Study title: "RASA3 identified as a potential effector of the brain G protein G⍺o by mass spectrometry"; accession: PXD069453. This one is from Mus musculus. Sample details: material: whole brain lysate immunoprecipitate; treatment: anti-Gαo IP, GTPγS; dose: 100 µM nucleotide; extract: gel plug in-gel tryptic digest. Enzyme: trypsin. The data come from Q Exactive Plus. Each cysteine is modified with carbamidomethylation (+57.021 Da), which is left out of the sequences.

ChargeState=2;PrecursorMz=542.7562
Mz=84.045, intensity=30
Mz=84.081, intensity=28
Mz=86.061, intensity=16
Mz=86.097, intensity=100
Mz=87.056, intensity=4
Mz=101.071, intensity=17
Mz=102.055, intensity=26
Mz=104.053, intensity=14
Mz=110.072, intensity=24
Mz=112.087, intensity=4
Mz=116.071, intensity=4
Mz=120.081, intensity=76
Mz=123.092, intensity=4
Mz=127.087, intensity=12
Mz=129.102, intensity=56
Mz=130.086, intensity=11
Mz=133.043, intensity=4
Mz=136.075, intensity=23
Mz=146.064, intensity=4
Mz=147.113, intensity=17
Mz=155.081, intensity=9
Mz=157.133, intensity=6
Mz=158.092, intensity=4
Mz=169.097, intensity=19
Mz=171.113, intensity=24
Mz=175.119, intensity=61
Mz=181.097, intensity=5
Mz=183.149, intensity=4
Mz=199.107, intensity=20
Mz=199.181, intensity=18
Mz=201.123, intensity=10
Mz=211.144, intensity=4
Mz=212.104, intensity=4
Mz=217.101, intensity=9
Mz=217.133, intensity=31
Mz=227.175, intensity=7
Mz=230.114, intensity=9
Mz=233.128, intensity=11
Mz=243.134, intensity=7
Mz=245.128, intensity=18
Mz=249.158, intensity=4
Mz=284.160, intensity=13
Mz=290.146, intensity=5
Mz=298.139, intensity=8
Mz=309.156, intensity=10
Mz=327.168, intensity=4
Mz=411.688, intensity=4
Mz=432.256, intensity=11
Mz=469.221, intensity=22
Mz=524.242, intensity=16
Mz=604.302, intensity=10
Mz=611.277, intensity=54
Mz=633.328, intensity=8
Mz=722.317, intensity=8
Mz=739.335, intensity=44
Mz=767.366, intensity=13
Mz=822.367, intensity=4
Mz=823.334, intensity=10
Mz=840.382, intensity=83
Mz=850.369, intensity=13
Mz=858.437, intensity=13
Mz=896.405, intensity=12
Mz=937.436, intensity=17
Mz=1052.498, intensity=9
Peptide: FPTQSSFDR (prob. 0.99)
Modifications: none
Precursor mass error: -0.6 ppm
Explained intensity: 44%
Bond coverage: 7 of 8
Protein match: Protein TANC2 (Tanc2, A2A690)
Protein's organism: Mus musculus
Observed mass: 1083.498 Da
Ions assigned: 84.045 (immonium Q-NH3), 101.071 (immonium Q), 112.087 (immonium R-NH3), 120.081 (immonium F), 158.092 (y1-NH3), 175.119 (y1), 217.133 (a2), 245.128 (b2), 290.146 (y2), 309.156 (int. PTQ-H2O), 327.168 (int. PTQ), 411.688 (y7-H2O++), 469.221 (y8++), 524.242 (y4), 611.277 (y5), 739.335 (y6), 822.367 (y7-H2O), 840.382 (y7), 937.436 (y8)